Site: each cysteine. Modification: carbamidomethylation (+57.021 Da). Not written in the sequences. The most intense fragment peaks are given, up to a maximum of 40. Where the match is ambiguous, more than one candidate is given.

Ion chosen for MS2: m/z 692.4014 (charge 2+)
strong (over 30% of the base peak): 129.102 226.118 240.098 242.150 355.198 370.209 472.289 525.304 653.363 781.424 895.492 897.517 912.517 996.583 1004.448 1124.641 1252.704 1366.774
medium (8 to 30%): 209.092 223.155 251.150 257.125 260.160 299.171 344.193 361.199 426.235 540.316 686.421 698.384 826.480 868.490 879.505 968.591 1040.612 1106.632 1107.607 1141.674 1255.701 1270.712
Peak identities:
| m/z | ion |
|---|---|
| 242.150 | y2-H2O |
| 257.125 | internal QQ |
| 260.160 | y2 |
| 299.171 | internal AVQ |
| 344.193 | b3 |
| 355.198 | internal KPE |
| 370.209 | y3-H2O |
| 426.235 | internal PEKA |
| 472.289 | b4 |
| 525.304 | internal PEKAV |
| 653.363 | internal PEKAVQ |
| 686.421 | y6 |
| 698.384 | b6 |
| 826.480 | b7 |
| 879.505 | b8-H2O |
| 895.492 | y8-NH3 |
| 897.517 | b8 |
| 912.517 | y8 |
| 968.591 | a9 |
| 996.583 | b9 |
| 1040.612 | y9 |
| 1106.632 | b10-H2O |
| 1124.641 | b10 |
| 1252.704 | b11 |
| 1255.701 | y11 |
Assignment: KTNKPEKAVQQL
Chance of being right: 0.98
Modifications: none
Chemical formula: C60H106N18O19
Theoretical neutral mass: 1382.7882 Da
Mass error: +0.1 ppm
Protein match: Synaptonemal complex protein 4 (syp-4, Q9N5K3)
Protein positions: 277-288
Observed mass: 1382.788 Da
Termini: one end was not made by the enzyme

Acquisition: The sample originates from Caenorhabditis elegans. Recorded for this sample: strain: syp-4::ha(ie29); gfp::cosa-1(meIs8); genotype: HA-tagged SYP-4, GFP-tagged COSA-1; material: meiotic nuclei from germline; time: young adult (48 hours after L1); medium: peptone-enriched nematode growth medium with E. coli OP50; treatment: bait: anti-HA antibody (SYP-4::HA); extract: anti-HA immunoprecipitation, in-gel digestion. Proteolysis was carried out with chymotrypsin.